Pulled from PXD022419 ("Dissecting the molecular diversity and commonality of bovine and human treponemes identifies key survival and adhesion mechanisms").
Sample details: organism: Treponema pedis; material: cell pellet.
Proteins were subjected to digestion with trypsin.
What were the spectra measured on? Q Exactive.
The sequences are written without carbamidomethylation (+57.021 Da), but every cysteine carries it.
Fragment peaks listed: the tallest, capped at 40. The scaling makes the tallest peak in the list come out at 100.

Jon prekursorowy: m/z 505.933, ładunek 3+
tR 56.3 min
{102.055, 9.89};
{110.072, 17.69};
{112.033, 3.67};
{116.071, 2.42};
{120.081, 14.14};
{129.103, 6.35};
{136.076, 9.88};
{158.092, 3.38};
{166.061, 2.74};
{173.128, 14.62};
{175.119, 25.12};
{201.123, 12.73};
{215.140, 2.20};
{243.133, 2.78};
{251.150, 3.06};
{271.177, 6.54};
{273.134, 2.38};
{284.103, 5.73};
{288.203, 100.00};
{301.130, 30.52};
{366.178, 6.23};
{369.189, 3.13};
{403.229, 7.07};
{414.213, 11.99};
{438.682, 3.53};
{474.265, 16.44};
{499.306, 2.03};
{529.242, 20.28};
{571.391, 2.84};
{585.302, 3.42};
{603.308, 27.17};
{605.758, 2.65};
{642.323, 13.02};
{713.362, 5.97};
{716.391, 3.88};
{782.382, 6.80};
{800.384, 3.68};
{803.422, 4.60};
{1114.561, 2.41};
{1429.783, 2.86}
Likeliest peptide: YHLDLASLEADIR - confident, 99%
Modifications: none
Calculated mass: 1514.7729 Da
Cleavages seen: 11 of 12
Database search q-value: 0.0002
Protein: Chromosome partition protein Smc (smc, S5ZNC9)
Location: 672-684
Neutral mass: 1514.777 Da
Order not shown by the fragments: Y1-H2
Fragment annotation: 175.119 y1; 288.203 y2; 403.229 y3; 474.265 y4; 603.308 y5; 716.391 y6; 803.422 y7; 301.130 b2; 414.213 b3; 529.242 b4; 642.323 b5; 713.362 b6; 800.384 b7; 158.092 y1-NH3; 271.177 y2-NH3; 585.302 y5-H2O; 782.382 b7-H2O; 273.134 a2; 173.128 int. SL-CO; 201.123 int. SL; 215.140 int. LE-CO; 243.133 int. LE; 251.150 int. HL; 366.178 int. HLD; 102.055 imm E; 110.072 imm H; 136.076 imm Y